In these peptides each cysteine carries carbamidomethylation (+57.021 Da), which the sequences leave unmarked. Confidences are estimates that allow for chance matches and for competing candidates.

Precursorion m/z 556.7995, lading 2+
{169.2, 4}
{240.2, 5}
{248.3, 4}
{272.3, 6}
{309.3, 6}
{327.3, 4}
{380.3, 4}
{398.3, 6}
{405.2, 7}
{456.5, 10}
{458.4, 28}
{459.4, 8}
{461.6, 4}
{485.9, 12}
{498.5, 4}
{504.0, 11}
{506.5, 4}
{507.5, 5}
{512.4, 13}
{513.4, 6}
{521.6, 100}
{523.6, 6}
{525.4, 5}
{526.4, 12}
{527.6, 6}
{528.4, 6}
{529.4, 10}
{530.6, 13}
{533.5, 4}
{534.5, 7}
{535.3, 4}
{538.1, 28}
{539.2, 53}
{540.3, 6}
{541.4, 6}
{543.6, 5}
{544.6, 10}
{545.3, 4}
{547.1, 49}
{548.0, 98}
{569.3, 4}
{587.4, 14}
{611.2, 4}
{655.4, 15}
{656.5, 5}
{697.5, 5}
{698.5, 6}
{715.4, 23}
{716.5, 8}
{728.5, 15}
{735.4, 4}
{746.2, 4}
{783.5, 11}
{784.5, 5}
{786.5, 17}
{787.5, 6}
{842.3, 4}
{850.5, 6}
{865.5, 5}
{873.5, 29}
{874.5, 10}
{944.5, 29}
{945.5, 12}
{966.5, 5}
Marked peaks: 169.2 is b2, 240.2 is b3, 248.3 is y2, 309.3 is b4-H2O, 327.3 is b4, 380.3 is b5-H2O, 398.3 is b5, 458.4 is y4, 459.4 is y4 isotope, 512.4 is y10-H2O++, 521.6 is y10++, 526.4 is b6, 548.0 is p-H2O++, 569.3 is y5-H2O, 587.4 is y5, 655.4 is b7, 656.5 is b7 isotope, 697.5 is y6-H2O, 698.5 is y6-NH3, 715.4 is y6, 716.5 is y6 isotope, 735.4 is b8-NH3, 786.5 is y7, 787.5 is y7 isotope, 865.5 is b9, 873.5 is y8, 874.5 is y8 isotope, 944.5 is y9, 945.5 is y9 isotope, 966.5 is b10
Possible sequences: {"APASAQEPLTK": "99%"}
Modified residues: none; Molecular formula: C48H81N13O17; Share of listed intensity explained: 59%; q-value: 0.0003; Organism: Magallana gigas; Order not shown by the fragments: P8-L9

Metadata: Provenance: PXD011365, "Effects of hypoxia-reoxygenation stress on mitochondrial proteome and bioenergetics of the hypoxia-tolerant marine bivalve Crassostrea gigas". The sample originates from Magallana gigas. Sample details: material: gill mitochondria; extract: phosphoprotein-enriched mitochondrial proteins. Protease: trypsin. Ion dissociation was performed by CID. The fragment scans are low resolution (about ±0.5 m/z).